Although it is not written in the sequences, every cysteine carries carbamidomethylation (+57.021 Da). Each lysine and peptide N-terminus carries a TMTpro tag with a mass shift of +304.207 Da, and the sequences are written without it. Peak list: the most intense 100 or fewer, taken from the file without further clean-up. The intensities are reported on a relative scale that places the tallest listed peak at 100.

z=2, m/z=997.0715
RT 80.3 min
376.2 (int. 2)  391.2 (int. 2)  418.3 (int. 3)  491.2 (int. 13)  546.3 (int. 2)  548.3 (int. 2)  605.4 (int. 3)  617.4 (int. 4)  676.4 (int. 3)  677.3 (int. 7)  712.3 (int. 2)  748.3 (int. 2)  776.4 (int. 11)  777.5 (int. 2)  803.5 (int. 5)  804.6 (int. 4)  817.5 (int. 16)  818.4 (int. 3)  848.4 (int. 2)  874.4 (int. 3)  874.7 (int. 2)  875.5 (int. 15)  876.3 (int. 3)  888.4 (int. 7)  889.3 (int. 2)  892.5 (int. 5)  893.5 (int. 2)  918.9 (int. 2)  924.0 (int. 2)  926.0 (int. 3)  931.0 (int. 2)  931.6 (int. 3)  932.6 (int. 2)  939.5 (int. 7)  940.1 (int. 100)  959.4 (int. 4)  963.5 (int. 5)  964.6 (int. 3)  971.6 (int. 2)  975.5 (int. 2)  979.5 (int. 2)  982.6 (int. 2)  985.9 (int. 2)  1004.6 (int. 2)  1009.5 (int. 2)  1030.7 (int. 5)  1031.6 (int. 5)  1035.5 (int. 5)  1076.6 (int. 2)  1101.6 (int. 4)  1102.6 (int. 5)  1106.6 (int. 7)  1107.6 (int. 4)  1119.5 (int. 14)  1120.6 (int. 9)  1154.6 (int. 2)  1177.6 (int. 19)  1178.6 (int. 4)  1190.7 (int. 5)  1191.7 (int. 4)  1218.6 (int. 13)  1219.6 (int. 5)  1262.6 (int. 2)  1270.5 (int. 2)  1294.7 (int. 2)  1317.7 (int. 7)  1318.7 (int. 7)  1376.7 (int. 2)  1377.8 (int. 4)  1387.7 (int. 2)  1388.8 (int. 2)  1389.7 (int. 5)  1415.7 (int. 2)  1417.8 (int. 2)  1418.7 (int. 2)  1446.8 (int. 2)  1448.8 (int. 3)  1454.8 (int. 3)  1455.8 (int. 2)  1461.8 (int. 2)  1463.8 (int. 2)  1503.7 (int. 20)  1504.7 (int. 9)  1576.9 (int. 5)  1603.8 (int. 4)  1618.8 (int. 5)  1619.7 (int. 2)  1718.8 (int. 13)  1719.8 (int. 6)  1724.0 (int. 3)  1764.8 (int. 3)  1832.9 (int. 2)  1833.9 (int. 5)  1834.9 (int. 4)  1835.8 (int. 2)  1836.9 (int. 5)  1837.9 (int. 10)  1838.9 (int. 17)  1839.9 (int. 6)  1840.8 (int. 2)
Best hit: IQAWAGVASEAGKP
Certainty: good
Mods: only the fixed ones | Molecular formula: C78[13C]14H147N19[15N]4O25 | Precursor mass error: -0.3 ppm | Intensity explained: 21% | Bonds covered: 11 of 13 | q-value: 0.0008 | Precursor neutral mass: 1992.128 Da | Order taken from the database: S9-E10, K13-P14
Annotation: 418.3 b1, 546.3 b2, 548.3 y2, 605.4 y3, 617.4 b3, 676.4 y4, 803.5 b4, 875.5 y6-NH3, 876.3 y6-NH3+i, 892.5 y6, 893.5 y6+i, 931.6 b6, 932.6 b6+i, 963.5 y7, 964.6 y7+i, 1030.7 b7, 1102.6 y9-NH3, 1119.5 y9, 1120.6 y9+i, 1190.7 y10, 1191.7 y10+i, 1317.7 b10, 1318.7 b10+i, 1376.7 y11, 1388.8 b11

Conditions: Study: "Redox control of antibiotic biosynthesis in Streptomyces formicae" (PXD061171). Organism(s): Streptomyces formicae. Conditions of this sample: material: whole-cell biomass; medium: SFM agar; time: 5 days growth. For digestion, trypsin was used. How were the spectra acquired? On Orbitrap Eclipse, using CID. Fragments were measured at unit resolution, so match them within 0.5 m/z.